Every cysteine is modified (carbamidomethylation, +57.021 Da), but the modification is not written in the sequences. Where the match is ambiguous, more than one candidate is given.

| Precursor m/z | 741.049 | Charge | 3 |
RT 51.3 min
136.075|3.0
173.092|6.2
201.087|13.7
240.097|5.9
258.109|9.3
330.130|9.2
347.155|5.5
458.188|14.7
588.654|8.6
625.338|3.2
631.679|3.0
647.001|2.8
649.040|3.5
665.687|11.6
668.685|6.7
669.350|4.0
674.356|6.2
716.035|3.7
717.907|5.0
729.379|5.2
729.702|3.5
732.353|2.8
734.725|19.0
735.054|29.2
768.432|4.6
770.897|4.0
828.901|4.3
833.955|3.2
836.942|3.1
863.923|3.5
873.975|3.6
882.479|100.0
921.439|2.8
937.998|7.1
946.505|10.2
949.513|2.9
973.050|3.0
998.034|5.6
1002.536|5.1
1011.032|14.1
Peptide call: AEEQPMTGLGIVWHSPLLDK
P(correct): 0.90
Could also be: none close
Chemical formula: C100H157N25O30S
Share of listed intensity explained: 67%
Measured neutral mass: 2220.125 Da
Peak annotations: 173.092 is a2, 201.087 is b2, 240.097 is internal EQ-H2O, 258.109 is internal EQ, 330.130 is b3, 458.188 is b4, 674.356 is y18+++, 717.907 is y13++, 735.054 is prec-H2O+++, 768.432 is y14++, 833.955 is y15++, 873.975 is y16-NH3++, 882.479 is y16++, 937.998 is y17-NH3++, 946.505 is y17++, 1011.032 is y18++

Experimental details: Recorded for this sample: run type: standard. The technique used to fragment the peptides was HCD. Source: synthetic peptides.